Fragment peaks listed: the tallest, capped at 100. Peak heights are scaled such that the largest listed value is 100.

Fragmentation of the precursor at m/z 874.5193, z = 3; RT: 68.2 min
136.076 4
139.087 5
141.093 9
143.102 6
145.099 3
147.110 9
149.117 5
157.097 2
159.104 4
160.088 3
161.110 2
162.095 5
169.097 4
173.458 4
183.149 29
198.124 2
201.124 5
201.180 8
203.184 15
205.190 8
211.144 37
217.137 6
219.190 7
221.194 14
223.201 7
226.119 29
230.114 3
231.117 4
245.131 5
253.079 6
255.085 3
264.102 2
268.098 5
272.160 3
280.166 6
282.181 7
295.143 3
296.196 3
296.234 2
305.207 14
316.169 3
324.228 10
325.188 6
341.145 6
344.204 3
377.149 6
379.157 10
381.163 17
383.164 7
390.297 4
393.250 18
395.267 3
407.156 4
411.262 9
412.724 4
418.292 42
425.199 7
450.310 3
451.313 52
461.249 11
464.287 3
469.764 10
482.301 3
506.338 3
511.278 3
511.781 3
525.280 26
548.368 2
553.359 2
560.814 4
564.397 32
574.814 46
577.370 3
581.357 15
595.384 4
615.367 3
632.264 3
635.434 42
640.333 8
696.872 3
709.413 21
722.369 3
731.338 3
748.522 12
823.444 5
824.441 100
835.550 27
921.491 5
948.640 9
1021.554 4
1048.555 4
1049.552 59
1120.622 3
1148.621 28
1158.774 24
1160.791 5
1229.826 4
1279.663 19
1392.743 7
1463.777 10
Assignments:
451.313 y1 +K[iTRAQ8plex]
564.397 y2 +L
635.434 y3 +A
748.522 y4 +I
835.550 y5 +S
948.640 y6 +I
1158.774 y8 +PL
418.292 b1 +[iTRAQ8plex]-I
581.357 b2 +Y
709.413 b3 +Q
824.441 b4 +D
921.491 b5 +P
1049.552 b6 +Q
1148.621 b7 +V
1279.663 b8 +M
1392.743 b9 +L
1463.777 b10 +A
390.297 a1
553.359 a2
1021.554 a6
1120.622 a7
169.097 int(AP)
183.149 int(PL-CO)
198.124 int(PQ-CO)
201.124 int(IS)
211.144 int(PL)
217.137 int(ML-CO)
226.119 int(PQ)
231.117 int(VM)
245.131 int(ML)
272.160 int(SIA)
282.181 int(LAP)
316.169 int(MLA)
324.228 int(PLI)
325.188 int(PQV)
341.145 int(QDP)
407.156 int(YQD)
136.076 imm(Y)
Plausible peptides:
1. [iTRAQ8plex]-IYQDPQVMLAPLISIALK[iTRAQ8plex] | confident
Modified residues: an iTRAQ 8-plex tag on the N-terminus and an iTRAQ 8-plex tag on K18
Monoisotopic mass: 2620.5487 Da
Matched intensity: 62%
Bond coverage: 16 of 17
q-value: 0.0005
Precursor neutral mass: 2620.536 Da
Residues the ladder does not order: P11-L12

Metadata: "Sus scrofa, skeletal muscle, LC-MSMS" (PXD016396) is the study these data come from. Species: Sus scrofa domesticus. Sample conditions: run type: fraction series; strain: Duroc x Landrace x Large White crossbred; material: longissimus dorsi skeletal muscle; multiplexed diets: control (1.31% lysine), lysine deficiency (0.83% lysine), lysine rescue, pooled reference; fraction: 14. Proteins were cut into peptides with trypsin. Fragmentation by HCD; spectra measured on Orbitrap Fusion.